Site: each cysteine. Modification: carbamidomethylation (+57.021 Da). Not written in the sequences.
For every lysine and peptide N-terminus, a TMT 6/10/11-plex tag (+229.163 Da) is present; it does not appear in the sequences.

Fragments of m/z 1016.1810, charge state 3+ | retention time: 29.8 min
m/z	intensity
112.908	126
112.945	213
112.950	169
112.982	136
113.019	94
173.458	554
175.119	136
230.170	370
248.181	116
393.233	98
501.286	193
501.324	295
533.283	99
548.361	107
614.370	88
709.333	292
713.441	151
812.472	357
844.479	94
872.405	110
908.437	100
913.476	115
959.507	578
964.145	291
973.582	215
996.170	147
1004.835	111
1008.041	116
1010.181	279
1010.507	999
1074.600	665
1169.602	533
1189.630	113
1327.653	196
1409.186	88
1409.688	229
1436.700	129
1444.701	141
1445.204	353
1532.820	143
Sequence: YSNDGAALAELEEQAASANKPNFR with a sodium ion in place of a proton (+21.982 Da); the site is not settled
How sure: 40%
Other possibilities: none found
Observed mass: 3045.521 Da
Labelled peaks:
175.12 y1
230.17 tag ion
393.23 b1
533.28 y4
709.33 b4
908.44 b7
913.48 y14²⁺
1010.18 precursor-H2O³⁺
1010.51 precursor-NH3³⁺
1169.60 y20²⁺
1327.65 y23²⁺
1436.70 b23²⁺

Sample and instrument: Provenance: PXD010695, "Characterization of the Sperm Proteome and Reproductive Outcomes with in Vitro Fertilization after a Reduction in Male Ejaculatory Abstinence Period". The origin of the sample is Homo sapiens. Conditions of this sample: material: sperm from semen; clinical group: normal. Cleavage enzyme: trypsin. Instrument used: Orbitrap Fusion. Fragmentation used: HCD.